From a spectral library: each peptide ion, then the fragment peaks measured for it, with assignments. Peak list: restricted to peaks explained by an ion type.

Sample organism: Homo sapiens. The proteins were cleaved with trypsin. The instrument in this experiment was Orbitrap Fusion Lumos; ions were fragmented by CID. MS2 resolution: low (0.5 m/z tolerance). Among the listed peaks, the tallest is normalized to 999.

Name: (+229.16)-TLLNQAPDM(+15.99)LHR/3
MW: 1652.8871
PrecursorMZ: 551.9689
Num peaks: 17
312.24 63 y2
336.30 85 b4^2
392.68 513 y6^2
400.31 290 b5^2
428.32 86 y7^2
435.75 173 b6^2
444.27 242 b2
546.38 134 p-H2O^3
557.46 268 b3
558.33 60 b3 iso1
671.60 138 b4 or b10^2
740.41 89 b11^2
784.43 999 y6
785.42 149 y6 iso1
799.52 93 b5
855.45 145 y7
870.53 234 b6
Assignment confidence: very strong

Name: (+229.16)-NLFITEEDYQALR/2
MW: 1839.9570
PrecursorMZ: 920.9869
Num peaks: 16
344.17 186 b1
429.24 122 a2
457.32 245 b2
604.34 336 b3
650.38 999 y5
717.48 314 b4
765.41 153 y6
818.50 195 b5
912.28 293 p-H2O^2
947.55 189 b6
1023.52 147 y8
1076.64 184 b7
1124.53 522 y9
1191.65 951 b8
1237.62 254 y10
1384.74 407 y11
Assignment confidence: very strong

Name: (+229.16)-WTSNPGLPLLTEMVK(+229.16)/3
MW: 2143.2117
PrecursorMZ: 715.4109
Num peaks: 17
376.25 400 y1
475.44 409 y2
493.23 61 b7^2
541.94 70 b8^2
571.34 97 y8-H2O^2
580.25 159 y8^2
598.30 64 b9^2
606.40 193 y3
654.89 172 b10^2
705.60 104 b11^2
735.53 111 y4
760.97 388 b12-H2O^2
769.97 140 b12^2
835.57 462 b13^2
836.50 170 y5
885.09 999 b14^2
985.55 424 b7
Assignment confidence: very strong